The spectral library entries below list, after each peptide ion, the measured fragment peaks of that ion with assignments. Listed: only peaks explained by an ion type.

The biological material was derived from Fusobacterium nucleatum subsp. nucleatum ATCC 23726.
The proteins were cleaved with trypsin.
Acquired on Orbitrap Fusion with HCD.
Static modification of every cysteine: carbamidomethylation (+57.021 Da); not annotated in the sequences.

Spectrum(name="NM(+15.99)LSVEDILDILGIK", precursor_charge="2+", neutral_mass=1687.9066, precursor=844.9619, peakList=[
    (147.113,7,"y1"),
    (159.113,2,"internal SV-CO"),
    (187.108,2,"internal SV"),
    (198.088,11,"b2-CH4SO"),
    (201.124,4,"internal LS"),
    (227.176,2,"internal IL"),
    (229.119,5,"internal VE"),
    (233.132,4,"internal M(+15.99)L-CO"),
    (245.059,15,"b2-NH3"),
    (245.077,3,"internal ED"),
    (260.198,3,"y2"),
    (261.127,4,"internal M(+15.99)L"),
    (262.086,100,"b2"),
    (284.197,3,"internal ILG"),
    (311.172,13,"b3-CH4SO"),
    (317.219,18,"y3"),
    (342.203,9,"internal DIL"),
    (344.146,4,"internal VED"),
    (347.175,2,"a3"),
    (357.160,3,"b3-H2O"),
    (358.143,4,"b3-NH3"),
    (358.162,5,"internal EDI"),
    (375.171,19,"b3"),
    (399.225,6,"internal DILG"),
    (429.236,2,"internal LSVE"),
    (430.303,24,"y4"),
    (431.178,6,"internal SVED"),
    (444.192,13,"b4-H2O"),
    (445.177,3,"b4-NH3"),
    (455.287,3,"internal ILDI"),
    (457.230,9,"internal VEDI"),
    (462.203,6,"b4"),
    (471.246,3,"internal EDIL"),
    (543.261,2,"b5-H2O"),
    (543.388,18,"y5"),
    (658.415,14,"y6"),
    (771.499,14,"y7"),
    (805.341,2,"b7"),
    (884.584,11,"y8"),
    (999.610,12,"y9"),
    (1110.643,3,"y10-H2O"),
    (1128.652,22,"y10"),
    (1227.722,12,"y11"),
    (1296.743,2,"y12-H2O"),
    (1314.754,19,"y12"),
    (1427.838,10,"y13")
])
Chance of being right: 95%